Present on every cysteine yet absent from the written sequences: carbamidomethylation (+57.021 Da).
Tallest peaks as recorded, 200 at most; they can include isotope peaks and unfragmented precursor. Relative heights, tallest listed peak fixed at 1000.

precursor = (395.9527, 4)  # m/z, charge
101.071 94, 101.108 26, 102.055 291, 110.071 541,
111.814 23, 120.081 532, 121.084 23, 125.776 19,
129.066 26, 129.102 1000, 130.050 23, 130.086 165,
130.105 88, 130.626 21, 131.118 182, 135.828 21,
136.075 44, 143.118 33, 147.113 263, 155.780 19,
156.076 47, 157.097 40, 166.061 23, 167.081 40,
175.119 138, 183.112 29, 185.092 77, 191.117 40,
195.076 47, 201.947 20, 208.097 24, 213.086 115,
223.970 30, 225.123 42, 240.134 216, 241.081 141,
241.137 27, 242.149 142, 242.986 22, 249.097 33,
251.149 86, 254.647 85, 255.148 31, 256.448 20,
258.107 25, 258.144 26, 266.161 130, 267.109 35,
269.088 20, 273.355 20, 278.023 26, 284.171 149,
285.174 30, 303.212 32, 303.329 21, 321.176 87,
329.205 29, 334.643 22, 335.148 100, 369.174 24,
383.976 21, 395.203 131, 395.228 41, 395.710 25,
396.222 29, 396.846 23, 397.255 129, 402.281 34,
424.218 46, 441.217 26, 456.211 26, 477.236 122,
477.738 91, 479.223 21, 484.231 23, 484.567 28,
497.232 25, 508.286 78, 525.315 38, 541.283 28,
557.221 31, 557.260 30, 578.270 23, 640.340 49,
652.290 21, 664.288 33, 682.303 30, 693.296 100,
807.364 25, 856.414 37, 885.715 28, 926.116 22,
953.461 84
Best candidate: LQEEKPSEDQIHK (very strong, 99%)
Precursor mass error: -1.6 ppm
Matched intensity: 50%
Bonds covered: 8 of 12
Neutral mass: 1579.782 Da
Assigned peaks:
- Q immonium, 101.071
- K immonium, 101.108
- E immonium, 102.055
- H immonium, 110.071
- y1-H2O, 129.102
- y1-NH3, 130.086
- y1-H2O isotope, 130.105
- y1, 147.113
- b2-NH3, 225.123
- b2, 242.149
- y4-NH3++, 254.647
- y4-NH3++ isotope, 255.148
- y2-H2O, 266.161
- y2, 284.171
- y2 isotope, 285.174
- y8++, 477.236
- y8++ isotope, 477.738
- y4-NH3, 508.286
- y4, 525.315
- y9++, 541.283
- int. PSEDQ, 557.221
- y5, 640.340
- y7, 856.414
- y8, 953.461

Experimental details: Species of origin: Homo sapiens. The sample: method: strong cation exchange fractionation; extract: strong cation exchange peptide fraction; fraction: SCX fraction 4. The digest was prepared with trypsin. Acquired with HCD fragmentation.